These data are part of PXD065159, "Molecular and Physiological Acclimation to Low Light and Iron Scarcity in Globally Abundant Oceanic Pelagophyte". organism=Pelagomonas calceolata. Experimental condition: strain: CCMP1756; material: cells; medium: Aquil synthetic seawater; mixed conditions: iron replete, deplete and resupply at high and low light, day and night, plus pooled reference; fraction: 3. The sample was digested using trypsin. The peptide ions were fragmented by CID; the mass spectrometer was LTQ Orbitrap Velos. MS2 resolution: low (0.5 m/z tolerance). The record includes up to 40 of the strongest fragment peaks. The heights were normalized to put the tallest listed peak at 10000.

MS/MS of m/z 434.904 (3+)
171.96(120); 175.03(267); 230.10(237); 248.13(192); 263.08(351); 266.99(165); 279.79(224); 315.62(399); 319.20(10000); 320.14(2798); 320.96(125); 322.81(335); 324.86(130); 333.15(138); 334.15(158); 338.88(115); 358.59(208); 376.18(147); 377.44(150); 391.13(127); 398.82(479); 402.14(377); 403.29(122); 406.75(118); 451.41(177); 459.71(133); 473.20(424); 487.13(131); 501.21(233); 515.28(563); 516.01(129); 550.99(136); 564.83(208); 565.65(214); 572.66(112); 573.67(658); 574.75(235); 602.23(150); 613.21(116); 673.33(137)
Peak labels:
| m/z | ion |
|---|---|
| 175.03 | y1 +R |
| 402.14 | y3 +QV |
| 473.20 | y4 +A |
| 515.28 | b2 +[TMT6plex]-ER |
| 564.83 | b8++ |
| 403.29 | y3 isotope |
Assignment: [TMT6plex]-ERDAEAQVR [65%]; [TMT6plex]-AEAEAEAARR [20%]